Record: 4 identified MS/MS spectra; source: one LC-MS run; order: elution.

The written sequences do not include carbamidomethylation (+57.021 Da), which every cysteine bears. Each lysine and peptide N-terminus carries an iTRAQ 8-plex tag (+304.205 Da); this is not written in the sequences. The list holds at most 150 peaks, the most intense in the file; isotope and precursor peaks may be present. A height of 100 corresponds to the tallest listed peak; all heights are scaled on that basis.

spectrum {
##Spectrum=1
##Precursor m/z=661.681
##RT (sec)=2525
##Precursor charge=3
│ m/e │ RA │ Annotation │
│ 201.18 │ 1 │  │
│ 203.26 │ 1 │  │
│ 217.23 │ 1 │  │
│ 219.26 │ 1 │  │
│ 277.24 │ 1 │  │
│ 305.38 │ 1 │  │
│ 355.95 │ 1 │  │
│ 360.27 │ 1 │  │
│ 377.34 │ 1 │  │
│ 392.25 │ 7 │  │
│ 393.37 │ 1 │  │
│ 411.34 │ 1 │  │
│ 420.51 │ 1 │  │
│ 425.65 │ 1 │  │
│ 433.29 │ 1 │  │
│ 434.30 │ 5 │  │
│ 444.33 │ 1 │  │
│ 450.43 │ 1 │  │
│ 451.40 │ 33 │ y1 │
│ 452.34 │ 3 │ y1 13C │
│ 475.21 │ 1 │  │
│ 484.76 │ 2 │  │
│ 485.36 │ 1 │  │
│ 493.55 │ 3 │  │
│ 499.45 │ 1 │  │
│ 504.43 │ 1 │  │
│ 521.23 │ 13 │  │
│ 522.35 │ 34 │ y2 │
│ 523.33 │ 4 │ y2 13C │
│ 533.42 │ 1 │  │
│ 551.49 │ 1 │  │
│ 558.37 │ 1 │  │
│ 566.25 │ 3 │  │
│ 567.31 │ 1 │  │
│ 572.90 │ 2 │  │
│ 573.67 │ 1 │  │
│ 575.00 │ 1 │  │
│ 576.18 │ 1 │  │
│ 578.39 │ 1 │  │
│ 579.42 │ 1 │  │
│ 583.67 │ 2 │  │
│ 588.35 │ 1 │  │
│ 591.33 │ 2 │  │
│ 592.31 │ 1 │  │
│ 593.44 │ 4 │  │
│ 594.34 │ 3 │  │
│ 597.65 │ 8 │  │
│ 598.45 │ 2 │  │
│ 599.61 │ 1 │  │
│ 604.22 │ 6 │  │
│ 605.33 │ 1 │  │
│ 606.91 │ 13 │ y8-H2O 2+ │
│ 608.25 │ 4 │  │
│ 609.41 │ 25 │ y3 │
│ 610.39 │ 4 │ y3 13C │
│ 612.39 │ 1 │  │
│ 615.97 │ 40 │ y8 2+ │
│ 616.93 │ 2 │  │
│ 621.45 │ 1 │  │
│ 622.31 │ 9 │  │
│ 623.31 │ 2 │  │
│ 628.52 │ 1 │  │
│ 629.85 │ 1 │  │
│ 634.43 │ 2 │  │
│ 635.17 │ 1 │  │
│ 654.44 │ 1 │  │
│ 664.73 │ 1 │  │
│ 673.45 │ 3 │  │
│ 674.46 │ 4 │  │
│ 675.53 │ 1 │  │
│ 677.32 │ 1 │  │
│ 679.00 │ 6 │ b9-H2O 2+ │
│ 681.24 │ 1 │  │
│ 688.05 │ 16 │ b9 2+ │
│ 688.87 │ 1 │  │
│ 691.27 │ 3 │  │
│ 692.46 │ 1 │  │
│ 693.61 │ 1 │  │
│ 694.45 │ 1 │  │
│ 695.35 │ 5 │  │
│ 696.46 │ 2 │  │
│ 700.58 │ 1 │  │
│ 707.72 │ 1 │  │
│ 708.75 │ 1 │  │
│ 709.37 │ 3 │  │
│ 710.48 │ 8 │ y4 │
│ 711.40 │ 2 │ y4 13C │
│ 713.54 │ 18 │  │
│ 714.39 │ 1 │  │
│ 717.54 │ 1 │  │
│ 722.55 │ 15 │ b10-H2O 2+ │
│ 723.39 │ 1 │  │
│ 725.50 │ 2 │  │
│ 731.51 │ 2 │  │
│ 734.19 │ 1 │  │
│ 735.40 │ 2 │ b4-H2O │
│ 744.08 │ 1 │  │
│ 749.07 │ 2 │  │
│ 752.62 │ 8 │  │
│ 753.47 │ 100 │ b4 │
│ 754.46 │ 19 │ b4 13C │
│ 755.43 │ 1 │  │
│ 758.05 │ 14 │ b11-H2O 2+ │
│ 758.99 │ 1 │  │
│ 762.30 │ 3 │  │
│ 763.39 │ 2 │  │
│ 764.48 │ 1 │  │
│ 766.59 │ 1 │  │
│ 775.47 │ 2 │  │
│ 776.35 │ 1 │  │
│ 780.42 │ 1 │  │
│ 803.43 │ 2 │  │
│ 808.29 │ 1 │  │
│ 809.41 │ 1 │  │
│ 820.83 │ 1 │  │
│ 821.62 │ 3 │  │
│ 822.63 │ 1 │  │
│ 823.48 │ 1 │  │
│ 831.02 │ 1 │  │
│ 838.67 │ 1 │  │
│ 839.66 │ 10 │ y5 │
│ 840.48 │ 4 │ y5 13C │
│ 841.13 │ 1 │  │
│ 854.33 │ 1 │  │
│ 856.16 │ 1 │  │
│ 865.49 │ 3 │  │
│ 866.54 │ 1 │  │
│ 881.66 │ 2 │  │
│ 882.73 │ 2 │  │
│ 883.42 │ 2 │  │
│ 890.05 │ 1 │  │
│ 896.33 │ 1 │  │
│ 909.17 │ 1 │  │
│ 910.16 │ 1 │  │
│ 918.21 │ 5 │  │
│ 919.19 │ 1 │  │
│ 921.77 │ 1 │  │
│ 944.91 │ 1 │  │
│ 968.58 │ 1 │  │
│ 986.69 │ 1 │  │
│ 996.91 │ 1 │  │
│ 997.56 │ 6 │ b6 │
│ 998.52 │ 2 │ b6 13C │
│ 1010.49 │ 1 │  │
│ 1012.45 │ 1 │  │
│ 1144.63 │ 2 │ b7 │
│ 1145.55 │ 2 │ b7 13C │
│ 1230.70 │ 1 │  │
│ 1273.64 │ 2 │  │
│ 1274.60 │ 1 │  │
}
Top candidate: EYGVPFM(ox)ETSAK
Certainty: 99%
Alternatives: none
Theoretical neutral mass: 1982.0280 Da
Intensity explained: 61%
From protein: small monomeric GTPase (Rab37, A0A8I6ALE4)

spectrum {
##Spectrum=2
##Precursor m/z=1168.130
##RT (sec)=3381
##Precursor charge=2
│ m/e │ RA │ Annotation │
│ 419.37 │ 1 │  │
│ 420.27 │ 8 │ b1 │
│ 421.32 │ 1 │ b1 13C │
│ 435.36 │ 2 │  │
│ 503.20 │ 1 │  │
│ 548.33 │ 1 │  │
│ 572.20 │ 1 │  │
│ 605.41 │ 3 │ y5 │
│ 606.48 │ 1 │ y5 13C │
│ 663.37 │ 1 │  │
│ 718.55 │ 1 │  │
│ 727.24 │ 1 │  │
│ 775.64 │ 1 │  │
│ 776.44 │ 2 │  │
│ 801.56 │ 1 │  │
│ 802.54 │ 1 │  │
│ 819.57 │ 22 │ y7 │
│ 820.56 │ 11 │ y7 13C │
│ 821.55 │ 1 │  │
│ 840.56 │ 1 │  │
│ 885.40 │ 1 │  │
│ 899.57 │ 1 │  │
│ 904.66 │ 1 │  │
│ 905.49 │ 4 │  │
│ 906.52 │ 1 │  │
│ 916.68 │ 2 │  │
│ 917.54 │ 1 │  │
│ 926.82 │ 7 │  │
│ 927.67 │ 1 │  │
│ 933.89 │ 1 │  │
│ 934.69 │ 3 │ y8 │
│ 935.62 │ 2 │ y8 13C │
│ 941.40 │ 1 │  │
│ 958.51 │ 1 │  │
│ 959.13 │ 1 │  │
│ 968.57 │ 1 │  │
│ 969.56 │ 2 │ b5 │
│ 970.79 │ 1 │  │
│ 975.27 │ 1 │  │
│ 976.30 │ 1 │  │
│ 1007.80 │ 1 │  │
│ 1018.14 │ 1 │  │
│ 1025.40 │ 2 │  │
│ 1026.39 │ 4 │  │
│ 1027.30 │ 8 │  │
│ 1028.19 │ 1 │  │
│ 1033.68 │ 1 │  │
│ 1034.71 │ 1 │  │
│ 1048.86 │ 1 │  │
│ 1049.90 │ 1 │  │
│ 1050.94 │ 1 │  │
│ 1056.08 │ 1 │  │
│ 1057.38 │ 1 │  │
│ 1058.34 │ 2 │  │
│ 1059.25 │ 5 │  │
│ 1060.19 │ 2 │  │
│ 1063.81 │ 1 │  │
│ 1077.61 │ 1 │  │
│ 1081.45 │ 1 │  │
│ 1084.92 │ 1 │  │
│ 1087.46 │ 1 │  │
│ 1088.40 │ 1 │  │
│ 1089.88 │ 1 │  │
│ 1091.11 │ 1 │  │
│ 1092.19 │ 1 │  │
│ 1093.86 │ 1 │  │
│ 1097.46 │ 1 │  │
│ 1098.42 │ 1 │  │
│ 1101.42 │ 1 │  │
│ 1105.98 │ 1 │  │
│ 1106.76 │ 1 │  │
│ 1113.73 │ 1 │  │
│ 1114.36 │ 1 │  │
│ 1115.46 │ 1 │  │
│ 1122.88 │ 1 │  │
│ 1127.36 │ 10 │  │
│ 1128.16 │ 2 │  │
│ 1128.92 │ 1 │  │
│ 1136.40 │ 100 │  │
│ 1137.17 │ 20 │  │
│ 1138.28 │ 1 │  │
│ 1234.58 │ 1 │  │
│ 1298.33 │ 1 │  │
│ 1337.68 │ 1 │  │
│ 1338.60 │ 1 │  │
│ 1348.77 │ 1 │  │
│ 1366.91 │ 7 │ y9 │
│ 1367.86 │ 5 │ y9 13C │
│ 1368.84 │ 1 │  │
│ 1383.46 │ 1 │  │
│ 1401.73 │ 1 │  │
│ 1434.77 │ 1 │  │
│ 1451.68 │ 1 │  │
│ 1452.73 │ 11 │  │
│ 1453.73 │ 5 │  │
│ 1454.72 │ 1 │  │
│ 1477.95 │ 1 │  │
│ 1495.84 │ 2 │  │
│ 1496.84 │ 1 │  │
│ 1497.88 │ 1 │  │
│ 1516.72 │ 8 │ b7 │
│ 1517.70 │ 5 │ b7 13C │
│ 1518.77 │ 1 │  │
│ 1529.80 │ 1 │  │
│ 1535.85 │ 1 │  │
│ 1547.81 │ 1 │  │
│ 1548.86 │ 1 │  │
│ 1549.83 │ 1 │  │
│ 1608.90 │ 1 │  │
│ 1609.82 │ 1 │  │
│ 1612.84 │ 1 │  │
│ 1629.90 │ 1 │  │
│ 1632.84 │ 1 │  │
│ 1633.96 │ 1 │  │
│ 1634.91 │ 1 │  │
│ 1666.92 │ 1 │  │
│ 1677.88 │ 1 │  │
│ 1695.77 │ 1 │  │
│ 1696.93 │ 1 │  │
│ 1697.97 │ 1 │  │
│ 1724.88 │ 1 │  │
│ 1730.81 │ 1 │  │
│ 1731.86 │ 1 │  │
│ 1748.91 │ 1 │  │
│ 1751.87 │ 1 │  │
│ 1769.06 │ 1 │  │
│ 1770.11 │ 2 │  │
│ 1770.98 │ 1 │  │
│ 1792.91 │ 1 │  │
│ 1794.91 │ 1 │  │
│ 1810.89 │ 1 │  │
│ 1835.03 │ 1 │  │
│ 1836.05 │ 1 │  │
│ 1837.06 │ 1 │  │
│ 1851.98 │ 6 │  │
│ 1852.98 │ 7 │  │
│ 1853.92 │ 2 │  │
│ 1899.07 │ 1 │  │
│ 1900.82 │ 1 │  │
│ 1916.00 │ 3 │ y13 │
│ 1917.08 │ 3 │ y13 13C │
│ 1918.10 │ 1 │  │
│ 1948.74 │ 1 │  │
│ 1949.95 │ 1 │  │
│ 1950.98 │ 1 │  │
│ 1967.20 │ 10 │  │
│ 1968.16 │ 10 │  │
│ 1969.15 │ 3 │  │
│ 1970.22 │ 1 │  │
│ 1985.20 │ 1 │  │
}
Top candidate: DM(ox)CLEKDTLGLFLR
Certainty: 99%
Alternatives: none
Theoretical neutral mass: 2334.2537 Da
Intensity explained: 21%

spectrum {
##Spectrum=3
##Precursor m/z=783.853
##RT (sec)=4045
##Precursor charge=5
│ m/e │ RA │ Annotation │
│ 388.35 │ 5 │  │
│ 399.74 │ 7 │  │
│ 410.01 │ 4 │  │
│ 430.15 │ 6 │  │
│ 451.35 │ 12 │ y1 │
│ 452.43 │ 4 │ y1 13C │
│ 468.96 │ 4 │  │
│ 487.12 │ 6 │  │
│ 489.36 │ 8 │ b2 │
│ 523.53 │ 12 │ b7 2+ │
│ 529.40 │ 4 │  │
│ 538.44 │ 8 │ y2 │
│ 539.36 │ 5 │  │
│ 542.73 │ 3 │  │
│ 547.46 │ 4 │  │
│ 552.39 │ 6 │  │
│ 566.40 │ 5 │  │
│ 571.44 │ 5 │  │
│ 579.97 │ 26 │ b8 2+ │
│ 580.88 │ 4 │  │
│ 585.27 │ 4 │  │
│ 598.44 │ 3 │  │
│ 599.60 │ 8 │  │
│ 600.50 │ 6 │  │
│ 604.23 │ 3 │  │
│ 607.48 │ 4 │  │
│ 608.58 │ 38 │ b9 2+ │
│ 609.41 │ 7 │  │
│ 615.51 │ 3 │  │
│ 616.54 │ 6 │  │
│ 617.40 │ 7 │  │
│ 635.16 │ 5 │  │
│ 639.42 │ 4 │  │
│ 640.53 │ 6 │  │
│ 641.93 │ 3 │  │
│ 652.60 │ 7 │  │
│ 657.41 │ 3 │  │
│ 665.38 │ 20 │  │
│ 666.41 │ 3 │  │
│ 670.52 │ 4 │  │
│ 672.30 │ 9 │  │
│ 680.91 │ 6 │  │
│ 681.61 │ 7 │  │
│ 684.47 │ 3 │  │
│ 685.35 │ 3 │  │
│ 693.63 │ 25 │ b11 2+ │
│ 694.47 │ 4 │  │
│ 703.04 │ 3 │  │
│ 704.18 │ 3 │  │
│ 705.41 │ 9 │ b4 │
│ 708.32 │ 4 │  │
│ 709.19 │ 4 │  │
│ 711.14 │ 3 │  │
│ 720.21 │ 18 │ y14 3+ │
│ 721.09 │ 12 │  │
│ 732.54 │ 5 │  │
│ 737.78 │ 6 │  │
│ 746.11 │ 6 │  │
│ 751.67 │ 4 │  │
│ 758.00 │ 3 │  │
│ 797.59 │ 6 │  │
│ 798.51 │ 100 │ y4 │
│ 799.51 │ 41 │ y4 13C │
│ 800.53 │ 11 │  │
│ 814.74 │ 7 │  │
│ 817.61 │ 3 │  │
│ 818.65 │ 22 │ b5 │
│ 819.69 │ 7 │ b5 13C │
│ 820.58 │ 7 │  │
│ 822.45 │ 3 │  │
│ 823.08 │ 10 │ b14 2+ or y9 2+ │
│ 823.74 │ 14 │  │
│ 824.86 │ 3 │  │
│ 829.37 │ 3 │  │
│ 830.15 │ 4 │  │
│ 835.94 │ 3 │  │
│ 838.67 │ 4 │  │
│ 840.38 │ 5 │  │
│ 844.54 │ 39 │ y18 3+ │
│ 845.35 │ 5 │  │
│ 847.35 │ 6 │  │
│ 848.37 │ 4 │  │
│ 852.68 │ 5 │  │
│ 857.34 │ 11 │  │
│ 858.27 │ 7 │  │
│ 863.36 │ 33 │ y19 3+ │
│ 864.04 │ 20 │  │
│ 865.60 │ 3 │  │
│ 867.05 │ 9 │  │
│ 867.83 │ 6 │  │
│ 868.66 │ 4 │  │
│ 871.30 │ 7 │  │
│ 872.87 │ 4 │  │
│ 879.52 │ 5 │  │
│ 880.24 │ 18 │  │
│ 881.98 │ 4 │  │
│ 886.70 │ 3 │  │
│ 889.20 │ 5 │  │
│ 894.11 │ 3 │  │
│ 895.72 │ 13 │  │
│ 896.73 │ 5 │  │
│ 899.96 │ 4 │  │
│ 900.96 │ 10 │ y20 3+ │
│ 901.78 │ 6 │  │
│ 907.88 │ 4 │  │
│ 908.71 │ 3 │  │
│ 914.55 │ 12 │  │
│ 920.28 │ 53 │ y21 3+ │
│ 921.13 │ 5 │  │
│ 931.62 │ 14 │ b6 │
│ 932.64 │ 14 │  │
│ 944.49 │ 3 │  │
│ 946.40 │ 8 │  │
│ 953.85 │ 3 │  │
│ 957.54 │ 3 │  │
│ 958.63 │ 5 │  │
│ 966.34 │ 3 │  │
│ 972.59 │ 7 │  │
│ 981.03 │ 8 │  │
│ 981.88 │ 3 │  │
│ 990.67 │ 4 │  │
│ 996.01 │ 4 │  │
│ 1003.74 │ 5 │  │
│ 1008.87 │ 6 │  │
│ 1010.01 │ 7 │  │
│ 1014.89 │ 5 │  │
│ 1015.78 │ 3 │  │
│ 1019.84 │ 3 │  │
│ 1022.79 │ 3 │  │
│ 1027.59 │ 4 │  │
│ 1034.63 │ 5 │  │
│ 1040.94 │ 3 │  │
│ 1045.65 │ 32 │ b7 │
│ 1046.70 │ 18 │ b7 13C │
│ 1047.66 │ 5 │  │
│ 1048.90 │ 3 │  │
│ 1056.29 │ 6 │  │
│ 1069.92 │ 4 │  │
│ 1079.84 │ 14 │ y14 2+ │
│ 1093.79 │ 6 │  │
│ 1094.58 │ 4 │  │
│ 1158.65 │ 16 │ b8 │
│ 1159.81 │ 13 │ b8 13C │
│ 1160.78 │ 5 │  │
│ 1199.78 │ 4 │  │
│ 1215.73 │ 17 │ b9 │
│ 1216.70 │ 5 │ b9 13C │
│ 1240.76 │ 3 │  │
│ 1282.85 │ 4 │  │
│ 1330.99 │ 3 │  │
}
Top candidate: AITDIINIGIGGSDLGPLM(ox)VTEALKPYSK
Certainty: 99%
Alternatives: none
Theoretical neutral mass: 3914.2207 Da
Intensity explained: 48%
From protein: Glucose-6-phosphate isomerase (Gpi, Q6P6V0)

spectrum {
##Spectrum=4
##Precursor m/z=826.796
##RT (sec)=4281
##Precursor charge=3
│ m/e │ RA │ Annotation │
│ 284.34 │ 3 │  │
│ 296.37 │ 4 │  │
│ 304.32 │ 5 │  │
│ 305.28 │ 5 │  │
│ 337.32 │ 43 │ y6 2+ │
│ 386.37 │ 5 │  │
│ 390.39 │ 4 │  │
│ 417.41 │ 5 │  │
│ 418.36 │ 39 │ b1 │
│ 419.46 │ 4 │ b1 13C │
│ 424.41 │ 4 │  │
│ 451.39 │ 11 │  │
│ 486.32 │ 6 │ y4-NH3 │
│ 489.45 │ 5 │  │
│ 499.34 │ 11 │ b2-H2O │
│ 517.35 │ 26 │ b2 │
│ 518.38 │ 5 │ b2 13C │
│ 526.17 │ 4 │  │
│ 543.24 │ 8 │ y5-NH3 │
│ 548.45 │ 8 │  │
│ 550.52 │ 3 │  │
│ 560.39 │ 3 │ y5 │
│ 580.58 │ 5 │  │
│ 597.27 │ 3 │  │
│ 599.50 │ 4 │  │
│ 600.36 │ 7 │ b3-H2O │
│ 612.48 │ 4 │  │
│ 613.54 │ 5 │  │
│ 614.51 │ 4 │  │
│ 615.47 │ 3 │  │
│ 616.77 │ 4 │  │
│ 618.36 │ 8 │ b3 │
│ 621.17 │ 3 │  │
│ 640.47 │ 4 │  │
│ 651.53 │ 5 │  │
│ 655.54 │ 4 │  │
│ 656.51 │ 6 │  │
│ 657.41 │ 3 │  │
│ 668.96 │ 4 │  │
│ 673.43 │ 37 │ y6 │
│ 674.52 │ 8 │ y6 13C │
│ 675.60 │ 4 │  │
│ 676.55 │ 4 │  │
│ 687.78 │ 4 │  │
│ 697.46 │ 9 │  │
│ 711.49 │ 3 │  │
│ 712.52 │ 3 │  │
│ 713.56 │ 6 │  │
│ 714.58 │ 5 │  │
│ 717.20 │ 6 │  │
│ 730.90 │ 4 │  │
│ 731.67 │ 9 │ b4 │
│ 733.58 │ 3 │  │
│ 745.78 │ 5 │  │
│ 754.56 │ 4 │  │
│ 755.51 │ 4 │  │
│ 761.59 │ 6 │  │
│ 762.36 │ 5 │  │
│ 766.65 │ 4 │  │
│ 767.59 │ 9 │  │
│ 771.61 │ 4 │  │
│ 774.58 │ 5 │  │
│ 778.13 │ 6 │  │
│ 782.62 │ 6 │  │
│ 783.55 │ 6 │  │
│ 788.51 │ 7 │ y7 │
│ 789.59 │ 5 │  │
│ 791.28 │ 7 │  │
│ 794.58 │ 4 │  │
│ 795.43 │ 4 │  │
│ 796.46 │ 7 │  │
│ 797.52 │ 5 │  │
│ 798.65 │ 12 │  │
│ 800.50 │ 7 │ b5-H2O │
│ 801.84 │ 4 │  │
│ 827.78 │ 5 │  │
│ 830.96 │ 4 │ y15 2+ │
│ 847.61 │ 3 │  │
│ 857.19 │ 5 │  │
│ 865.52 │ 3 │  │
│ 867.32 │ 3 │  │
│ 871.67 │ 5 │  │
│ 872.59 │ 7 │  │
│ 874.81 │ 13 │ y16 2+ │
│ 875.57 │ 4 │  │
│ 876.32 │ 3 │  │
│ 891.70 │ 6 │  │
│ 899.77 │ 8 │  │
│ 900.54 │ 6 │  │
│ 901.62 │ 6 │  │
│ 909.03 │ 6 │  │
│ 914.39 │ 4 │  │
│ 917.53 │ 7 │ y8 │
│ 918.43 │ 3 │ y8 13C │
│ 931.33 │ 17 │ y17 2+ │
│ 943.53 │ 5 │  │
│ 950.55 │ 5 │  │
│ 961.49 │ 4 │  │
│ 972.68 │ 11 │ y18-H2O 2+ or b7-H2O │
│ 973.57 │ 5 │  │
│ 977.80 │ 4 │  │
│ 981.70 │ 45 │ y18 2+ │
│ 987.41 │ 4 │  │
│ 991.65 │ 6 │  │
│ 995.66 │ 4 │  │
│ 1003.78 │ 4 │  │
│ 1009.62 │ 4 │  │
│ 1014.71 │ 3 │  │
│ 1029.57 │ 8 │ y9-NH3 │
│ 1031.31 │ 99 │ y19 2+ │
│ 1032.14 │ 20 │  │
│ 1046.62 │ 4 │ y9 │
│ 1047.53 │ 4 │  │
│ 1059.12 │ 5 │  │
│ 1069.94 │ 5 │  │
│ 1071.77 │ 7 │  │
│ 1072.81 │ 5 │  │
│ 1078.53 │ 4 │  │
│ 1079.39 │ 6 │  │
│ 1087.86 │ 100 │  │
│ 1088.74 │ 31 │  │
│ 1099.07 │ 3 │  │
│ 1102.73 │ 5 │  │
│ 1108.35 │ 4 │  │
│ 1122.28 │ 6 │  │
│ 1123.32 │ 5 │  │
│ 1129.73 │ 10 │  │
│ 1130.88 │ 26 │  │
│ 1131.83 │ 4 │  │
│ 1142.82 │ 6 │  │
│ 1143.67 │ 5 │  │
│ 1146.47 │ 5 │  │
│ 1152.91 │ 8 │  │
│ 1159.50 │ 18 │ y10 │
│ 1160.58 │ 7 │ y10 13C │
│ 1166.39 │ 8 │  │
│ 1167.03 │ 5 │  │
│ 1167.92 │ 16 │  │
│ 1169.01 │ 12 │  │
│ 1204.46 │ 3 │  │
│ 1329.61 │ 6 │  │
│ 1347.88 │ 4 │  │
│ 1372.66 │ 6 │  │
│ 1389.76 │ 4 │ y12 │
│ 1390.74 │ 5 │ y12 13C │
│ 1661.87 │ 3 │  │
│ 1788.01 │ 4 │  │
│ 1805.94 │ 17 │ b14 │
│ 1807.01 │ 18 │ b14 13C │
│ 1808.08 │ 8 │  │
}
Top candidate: LVTLSATVTELEEDLGTARR
Certainty: 90%
Alternatives: none
Theoretical neutral mass: 2477.3644 Da
Intensity explained: 40%
From protein: Liprin-alpha-4 (Ppfia4, Q91Z80)

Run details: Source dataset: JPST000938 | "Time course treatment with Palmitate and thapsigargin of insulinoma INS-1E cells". The sample under study is from Rattus rattus. Sample conditions: material: INS-1E insulinoma cells; strain: INS-1E. enzyme=trypsin. For these measurements the instrument was LTQ Orbitrap Velos and fragmentation was done by CID. Fragment tolerance: 0.5 m/z.